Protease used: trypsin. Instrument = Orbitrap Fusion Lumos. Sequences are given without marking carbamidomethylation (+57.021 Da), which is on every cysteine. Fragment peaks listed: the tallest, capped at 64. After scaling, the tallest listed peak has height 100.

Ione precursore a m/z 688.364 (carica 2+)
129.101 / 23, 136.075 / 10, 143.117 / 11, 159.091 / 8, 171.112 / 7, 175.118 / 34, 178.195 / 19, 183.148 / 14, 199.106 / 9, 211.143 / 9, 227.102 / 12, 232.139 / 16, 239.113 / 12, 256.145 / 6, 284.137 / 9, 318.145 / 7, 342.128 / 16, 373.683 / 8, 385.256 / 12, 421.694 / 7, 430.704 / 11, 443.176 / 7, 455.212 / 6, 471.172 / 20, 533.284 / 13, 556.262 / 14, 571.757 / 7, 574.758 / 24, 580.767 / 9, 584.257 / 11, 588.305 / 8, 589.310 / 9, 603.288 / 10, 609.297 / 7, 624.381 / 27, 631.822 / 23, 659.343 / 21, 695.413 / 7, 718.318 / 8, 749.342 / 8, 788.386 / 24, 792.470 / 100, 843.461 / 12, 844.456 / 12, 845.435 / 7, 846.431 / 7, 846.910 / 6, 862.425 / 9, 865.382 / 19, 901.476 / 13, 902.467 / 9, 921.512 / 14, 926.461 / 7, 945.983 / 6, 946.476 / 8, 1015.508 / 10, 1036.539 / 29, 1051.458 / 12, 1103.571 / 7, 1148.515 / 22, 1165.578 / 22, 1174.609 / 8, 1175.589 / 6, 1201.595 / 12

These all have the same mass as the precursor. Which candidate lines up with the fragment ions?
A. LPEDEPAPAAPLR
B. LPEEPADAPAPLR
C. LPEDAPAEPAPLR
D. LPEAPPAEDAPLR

The peptide is LPEDEPAPAAPLR (A).

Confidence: high
Ions assigned:
| m/z | ion |
|---|---|
| 792.470 | y8 |
| 175.118 | y1 |
| 1036.539 | y10 |
| 624.381 | y6 |
| 631.822 | y12++ |
| 1165.578 | y11 |
| 471.172 | internal-PEDE |
| 342.128 | internal-PED |
| 921.512 | y9 |
| 556.262 | a5 |
| 183.148 | a2 |
| 1201.595 | b12 |
| 385.256 | y3 |
| 584.257 | b5 |
| 211.143 | b2 |
| 695.413 | y7 |
| 455.212 | b4 |
Apparently also in the isolation window: HTLEQHNWNIEAAVQDR (3+, m/z 687.67): b2 239.113, y5 588.305, b5 609.297, y6 659.343, y7 788.386, y8 901.476, y9 1015.508